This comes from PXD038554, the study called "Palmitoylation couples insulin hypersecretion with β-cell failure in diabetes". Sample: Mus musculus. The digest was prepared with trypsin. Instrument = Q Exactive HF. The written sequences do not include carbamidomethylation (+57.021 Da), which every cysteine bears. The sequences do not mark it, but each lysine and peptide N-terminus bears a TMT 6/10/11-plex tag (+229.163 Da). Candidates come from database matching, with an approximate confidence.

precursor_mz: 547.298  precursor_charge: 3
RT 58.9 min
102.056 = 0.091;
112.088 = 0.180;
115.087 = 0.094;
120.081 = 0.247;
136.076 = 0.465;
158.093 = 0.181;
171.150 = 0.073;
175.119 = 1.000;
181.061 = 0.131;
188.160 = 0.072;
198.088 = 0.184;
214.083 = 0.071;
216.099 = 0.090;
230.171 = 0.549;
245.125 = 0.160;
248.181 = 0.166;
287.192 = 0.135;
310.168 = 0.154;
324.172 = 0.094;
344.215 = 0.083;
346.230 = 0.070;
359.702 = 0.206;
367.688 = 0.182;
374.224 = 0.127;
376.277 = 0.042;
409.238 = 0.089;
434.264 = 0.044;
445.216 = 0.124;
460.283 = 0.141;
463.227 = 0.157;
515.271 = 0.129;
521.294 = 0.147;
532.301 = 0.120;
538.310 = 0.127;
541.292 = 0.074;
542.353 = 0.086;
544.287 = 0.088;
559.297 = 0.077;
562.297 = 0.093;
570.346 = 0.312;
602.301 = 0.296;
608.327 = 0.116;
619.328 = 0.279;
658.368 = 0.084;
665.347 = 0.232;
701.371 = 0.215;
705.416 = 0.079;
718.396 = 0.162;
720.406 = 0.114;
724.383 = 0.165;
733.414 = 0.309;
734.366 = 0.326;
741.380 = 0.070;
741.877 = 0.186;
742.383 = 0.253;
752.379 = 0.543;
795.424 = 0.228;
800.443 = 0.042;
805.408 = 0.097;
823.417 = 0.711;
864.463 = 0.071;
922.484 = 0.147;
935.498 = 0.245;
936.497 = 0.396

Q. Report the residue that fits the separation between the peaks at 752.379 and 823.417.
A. A difference of 71.038 is observed; it matches alanine (A), residue mass 71.037.

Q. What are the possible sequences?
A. GFSSGSAVVSGGSRR
Probability: 99%

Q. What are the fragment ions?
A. 112.088 [R-NH3 immonium]; 120.081 [F immonium]; 158.093 [y1-NH3]; 175.119 [y1]; 198.088 [int(GSA-H2O)]; 216.099 [int(GSA)]; 230.171 [intact tag]; 287.192 [b1]; 310.168 [y6^2+]; 359.702 [y7^2+]; 409.238 [y8^2+]; 434.264 [b2]; 515.271 [y5-NH3]; 521.294 [b3]; 532.301 [y5]; 541.292 [p-H2O^3+]; 602.301 [y6-NH3]; 608.327 [b4]; 619.328 [y6]; 665.347 [b5]; 701.371 [y7-NH3]; 718.396 [y7]; 724.383 [b14-H2O^2+]; 734.366 [b6-H2O]; 752.379 [b6]; 795.424 [a7]; 800.443 [y8-NH3]; 805.408 [b7-H2O]; 823.417 [b7]; 922.484 [b8]

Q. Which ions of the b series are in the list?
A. b1, b2, b3, b4, b5, b6, b7 and b8.

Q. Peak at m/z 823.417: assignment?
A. It is b7 at m/z 823.417: the first 7 residues (GFSSGSA), charge 1+.